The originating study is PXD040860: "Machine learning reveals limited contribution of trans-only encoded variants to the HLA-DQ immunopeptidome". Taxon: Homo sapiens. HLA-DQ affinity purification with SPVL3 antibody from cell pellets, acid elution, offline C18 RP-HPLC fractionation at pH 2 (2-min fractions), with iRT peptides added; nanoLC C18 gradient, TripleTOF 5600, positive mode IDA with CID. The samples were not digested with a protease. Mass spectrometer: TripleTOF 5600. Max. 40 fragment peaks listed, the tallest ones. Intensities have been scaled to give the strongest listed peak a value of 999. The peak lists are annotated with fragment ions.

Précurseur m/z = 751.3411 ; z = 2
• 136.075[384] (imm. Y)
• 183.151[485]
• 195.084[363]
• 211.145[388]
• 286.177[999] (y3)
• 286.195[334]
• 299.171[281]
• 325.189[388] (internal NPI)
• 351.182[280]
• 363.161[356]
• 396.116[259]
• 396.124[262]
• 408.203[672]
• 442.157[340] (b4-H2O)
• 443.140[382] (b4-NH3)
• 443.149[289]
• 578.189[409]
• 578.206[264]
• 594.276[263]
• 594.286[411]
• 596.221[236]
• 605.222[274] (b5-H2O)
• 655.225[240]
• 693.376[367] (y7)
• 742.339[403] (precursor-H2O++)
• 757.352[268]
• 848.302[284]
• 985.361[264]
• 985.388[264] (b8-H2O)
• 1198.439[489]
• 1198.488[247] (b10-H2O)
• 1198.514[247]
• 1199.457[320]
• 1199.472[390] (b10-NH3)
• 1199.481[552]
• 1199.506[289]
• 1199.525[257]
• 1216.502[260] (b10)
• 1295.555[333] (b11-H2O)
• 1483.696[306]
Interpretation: QSEDYWGHVNPIG
Estimated confidence: 60%
Lower-ranked matches: anything else (confidence 40%)
Neutral mass: 1500.668 Da